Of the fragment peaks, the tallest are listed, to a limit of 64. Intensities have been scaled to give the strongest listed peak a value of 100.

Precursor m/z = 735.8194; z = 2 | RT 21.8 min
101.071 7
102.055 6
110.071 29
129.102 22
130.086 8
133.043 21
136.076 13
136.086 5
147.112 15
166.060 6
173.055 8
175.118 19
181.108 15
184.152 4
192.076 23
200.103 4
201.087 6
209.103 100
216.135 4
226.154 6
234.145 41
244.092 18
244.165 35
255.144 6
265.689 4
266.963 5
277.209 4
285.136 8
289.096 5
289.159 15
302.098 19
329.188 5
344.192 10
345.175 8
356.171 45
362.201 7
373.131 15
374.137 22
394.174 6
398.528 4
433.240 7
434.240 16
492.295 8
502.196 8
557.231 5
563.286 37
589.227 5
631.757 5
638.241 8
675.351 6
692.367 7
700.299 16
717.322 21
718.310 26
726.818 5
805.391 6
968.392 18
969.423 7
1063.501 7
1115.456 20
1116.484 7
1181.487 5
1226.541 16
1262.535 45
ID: AHFFSDKDEC(cam)SK (prob. 99%)
Monoisotopic mass: 1469.6245 Da; Precursor mass error: -0.2 ppm; Explained intensity: 47%; Bond coverage: 8 of 11; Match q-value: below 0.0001; Neutral mass: 1469.624 Da; Order not shown by the fragments: S5-K7, D8-E9
Ion assignments:
101.071 7 unknown
102.055 6 imm. E
110.071 29 imm. H
129.102 22 y1-H2O
130.086 8 y1-NH3
133.043 21 imm. C(cam)
136.076 13 unknown
136.086 5 unknown
147.112 15 y1
166.060 6 unknown
173.055 8 unknown
175.118 19 unknown
181.108 15 a2
184.152 4 unknown
192.076 23 unknown
200.103 4 unknown
201.087 6 unknown
209.103 100 b2
216.135 4 y2-H2O
226.154 6 unknown
234.145 41 y2
244.092 18 unknown
244.165 35 unknown
255.144 6 unknown
265.689 4 unknown
266.963 5 unknown
277.209 4 unknown
285.136 8 int. HF
289.096 5 unknown
289.159 15 unknown
302.098 19 unknown
329.188 5 unknown
344.192 10 unknown
345.175 8 unknown
356.171 45 b3
362.201 7 unknown
373.131 15 unknown
374.137 22 unknown
394.174 6 y3
398.528 4 unknown
433.240 7 unknown
434.240 16 unknown
492.295 8 unknown
502.196 8 unknown
557.231 5 unknown
563.286 37 unknown
589.227 5 unknown
631.757 5 unknown
638.241 8 y5
675.351 6 unknown
692.367 7 unknown
700.299 16 y11++
717.322 21 unknown
718.310 26 unknown
726.818 5 prec-H2O++
805.391 6 unknown
968.392 18 y8
969.423 7 unknown
1063.501 7 unknown
1115.456 20 y9
1116.484 7 unknown
1181.487 5 unknown
1226.541 16 unknown
1262.535 45 y10

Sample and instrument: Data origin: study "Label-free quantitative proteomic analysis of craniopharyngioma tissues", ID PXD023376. Sample origin: Homo sapiens. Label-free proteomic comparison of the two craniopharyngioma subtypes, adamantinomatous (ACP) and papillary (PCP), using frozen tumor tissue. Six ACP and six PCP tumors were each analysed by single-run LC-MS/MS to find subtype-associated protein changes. Recorded for this sample: material: tumor tissue; clinical group: adamantinomatous craniopharyngioma. Proteolysis was carried out with trypsin. Run on Q Exactive Plus, fragmented with HCD.